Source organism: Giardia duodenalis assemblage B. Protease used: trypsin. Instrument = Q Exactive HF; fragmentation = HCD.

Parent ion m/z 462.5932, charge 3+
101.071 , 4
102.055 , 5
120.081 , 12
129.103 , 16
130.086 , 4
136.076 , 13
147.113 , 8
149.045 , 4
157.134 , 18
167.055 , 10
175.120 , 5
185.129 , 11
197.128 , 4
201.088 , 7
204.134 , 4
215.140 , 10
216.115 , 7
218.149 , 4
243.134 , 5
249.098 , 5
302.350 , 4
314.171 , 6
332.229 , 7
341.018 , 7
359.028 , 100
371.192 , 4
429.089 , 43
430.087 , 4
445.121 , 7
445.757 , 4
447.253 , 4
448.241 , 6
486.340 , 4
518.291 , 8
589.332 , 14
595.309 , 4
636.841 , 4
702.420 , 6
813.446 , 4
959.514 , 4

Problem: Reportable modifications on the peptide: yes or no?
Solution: No.

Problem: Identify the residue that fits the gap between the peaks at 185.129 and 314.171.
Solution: A difference of 129.042 is observed; it matches glutamate (E), residue mass 129.043.

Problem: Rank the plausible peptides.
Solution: LAELEQLAADKGK, secure

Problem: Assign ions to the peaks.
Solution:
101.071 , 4 imm(Q)
102.055 , 5 imm(E)
120.081 , 12 unknown
129.103 , 16 y1-H2O
130.086 , 4 y1-NH3
136.076 , 13 unknown
147.113 , 8 y1
149.045 , 4 unknown
157.134 , 18 a2
167.055 , 10 unknown
175.120 , 5 unknown
185.129 , 11 b2
197.128 , 4 unknown
201.088 , 7 unknown
204.134 , 4 y2
215.140 , 10 unknown
216.115 , 7 unknown
218.149 , 4 unknown
243.134 , 5 unknown
249.098 , 5 unknown
302.350 , 4 unknown
314.171 , 6 b3
332.229 , 7 y3
341.018 , 7 unknown
359.028 , 100 unknown
371.192 , 4 LEQ internal
429.089 , 43 unknown
430.087 , 4 unknown
445.121 , 7 unknown
445.757 , 4 unknown
447.253 , 4 y4
448.241 , 6 unknown
486.340 , 4 unknown
518.291 , 8 y5
589.332 , 14 y6
595.309 , 4 unknown
636.841 , 4 y12 2+
702.420 , 6 y7
813.446 , 4 y8-NH3
959.514 , 4 y9